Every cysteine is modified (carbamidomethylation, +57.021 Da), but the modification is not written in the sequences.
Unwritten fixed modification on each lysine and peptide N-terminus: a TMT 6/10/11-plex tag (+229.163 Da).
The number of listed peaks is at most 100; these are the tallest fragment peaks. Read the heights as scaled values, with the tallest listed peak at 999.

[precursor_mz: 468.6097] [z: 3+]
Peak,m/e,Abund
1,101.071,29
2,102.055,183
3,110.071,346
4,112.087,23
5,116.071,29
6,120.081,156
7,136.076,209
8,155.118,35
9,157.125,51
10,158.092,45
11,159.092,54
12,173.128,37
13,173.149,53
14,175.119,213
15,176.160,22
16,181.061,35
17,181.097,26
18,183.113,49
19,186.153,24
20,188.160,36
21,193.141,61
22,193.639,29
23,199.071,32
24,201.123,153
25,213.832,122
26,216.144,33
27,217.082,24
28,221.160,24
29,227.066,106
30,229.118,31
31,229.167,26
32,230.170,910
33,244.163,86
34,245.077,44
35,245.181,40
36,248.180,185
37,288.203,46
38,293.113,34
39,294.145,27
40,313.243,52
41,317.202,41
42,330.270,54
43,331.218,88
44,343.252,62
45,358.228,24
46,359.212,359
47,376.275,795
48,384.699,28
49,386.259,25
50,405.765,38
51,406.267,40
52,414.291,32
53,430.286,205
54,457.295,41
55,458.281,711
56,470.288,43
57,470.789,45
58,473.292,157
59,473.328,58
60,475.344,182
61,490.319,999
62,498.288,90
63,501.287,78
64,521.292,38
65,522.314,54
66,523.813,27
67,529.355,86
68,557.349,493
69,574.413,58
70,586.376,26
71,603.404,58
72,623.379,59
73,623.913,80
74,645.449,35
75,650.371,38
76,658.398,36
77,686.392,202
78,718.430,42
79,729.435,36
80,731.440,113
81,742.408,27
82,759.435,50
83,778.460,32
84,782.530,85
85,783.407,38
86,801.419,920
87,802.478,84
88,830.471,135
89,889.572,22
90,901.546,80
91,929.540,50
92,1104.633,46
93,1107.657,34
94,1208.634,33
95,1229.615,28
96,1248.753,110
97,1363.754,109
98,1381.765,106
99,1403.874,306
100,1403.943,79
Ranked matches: {"EVVEDINK": 0.99}
Mods: only the fixed ones; Calculated mass: 1402.8073 Da; Share of listed intensity explained: 57%; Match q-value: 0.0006; From protein: BAG family molecular chaperone regulator 5 (BAG5, Q9UL15); Protein positions: 244-251
Peak labels:
102.055,Imm-E
201.123,VE-CO internal
217.082,ED-CO internal
227.066,ED-H2O internal
229.118,VE internal
230.170,tag ion
245.077,ED internal
331.218,a1
359.212,b1
376.275,y1
430.286,a2
458.281,b2
473.292,y2-NH3
490.319,y2
529.355,a3
557.349,b3
586.376,y3-NH3
603.404,y3
658.398,a4
686.392,b4
718.430,y4
783.407,b5-H2O
801.419,b5

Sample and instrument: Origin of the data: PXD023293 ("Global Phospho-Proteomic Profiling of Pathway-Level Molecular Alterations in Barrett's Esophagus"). The biological material was derived from Homo sapiens. Experimental condition: material: esophageal biopsy; multiplexed: Barrett's esophagus, paired adjacent normal and non-Barrett's control biopsies. The protein sample was treated with trypsin for digestion. The instrument used was Q Exactive HF-X. Peaks come from MaxQuant's processed lists, in which most multiply charged fragments are given as 1+.